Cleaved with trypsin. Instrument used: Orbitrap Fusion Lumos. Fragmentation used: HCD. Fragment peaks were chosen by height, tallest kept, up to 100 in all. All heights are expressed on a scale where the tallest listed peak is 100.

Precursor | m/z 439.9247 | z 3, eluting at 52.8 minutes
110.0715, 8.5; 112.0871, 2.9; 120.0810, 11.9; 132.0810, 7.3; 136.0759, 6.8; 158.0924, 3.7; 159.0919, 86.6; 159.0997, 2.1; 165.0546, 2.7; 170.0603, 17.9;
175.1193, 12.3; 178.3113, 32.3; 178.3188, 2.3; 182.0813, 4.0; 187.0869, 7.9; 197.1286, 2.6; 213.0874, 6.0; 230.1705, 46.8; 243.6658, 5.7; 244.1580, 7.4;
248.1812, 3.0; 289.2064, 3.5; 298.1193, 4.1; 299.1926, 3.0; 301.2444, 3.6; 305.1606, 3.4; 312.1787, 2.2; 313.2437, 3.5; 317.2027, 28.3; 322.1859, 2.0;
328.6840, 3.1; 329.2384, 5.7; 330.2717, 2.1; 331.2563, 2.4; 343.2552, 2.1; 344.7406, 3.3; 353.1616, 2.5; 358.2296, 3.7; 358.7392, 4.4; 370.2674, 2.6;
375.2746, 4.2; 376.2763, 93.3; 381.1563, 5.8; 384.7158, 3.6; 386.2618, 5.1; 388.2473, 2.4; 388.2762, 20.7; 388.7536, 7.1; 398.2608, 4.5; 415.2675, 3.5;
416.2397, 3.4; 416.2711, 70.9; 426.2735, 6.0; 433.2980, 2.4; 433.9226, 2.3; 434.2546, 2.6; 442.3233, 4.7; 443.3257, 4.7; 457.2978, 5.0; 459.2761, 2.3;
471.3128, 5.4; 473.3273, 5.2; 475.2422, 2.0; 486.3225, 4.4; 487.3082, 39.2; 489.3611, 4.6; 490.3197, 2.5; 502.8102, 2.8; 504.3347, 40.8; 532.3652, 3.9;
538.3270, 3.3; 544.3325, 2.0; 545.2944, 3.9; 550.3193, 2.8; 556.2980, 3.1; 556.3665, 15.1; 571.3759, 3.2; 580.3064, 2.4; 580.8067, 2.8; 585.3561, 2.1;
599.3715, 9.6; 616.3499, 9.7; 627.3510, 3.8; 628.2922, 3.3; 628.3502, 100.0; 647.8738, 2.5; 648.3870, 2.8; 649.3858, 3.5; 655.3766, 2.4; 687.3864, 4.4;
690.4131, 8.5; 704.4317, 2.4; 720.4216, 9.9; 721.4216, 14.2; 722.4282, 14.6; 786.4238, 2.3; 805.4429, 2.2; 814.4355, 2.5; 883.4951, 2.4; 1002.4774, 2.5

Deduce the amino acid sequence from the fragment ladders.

The precursor's neutral mass is 1316.752 Da, given m/z 439.9247 and charge 3+.

y series, read from the C-terminus, starting from water plus a proton (19.018):
y1 376.2763: +357.2585 = K(+229.16)
y2 504.3347: +128.0584 = Q
y3 690.4131: +186.0784 = W
y4 805.4429: +115.0298 = D
How far from the last y ion to MH+? 512.32 = a gap, not read here

Stepping through the b ions from the N-terminus, beginning from a proton (1.007):
b1 317.2027: +316.1954 = S with the terminal +229.16
b2 416.2711: +99.0684 = V
b4 628.3502: +212.0791 = possibly D + P
b5 814.4355: +186.0853 = W
From the last b ion to the whole peptide (MH+ - H2O): 485.31 = possibly K(+229.16) + Q

b 416.2711 plus y 805.4429 differs from the neutral mass plus two protons by 97.05 = P

The matching peptide is (tmt)-SVPDWQK(tmt); 1316.749 Da is its calculated mass.

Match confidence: 98%
Peak identities: 159.09 -> immonium W; 197.13 -> internal VP; 213.09 -> internal PD; 230.17 -> tag ion; 244.16 -> y(2)-NH3(2+); 289.21 -> a(1); 317.20 -> b(1); 376.28 -> y(1); 388.28 -> a(2); 398.26 -> b(2)-H2O; 416.27 -> b(2); 433.92 -> parent-H2O(3+); 434.25 -> parent-H2O(3+) 13C; 486.32 -> y(2)-H2O; 487.31 -> y(2)-NH3; 504.33 -> y(2); 628.35 -> b(4); 690.41 -> y(3); 805.44 -> y(4); 814.44 -> b(5)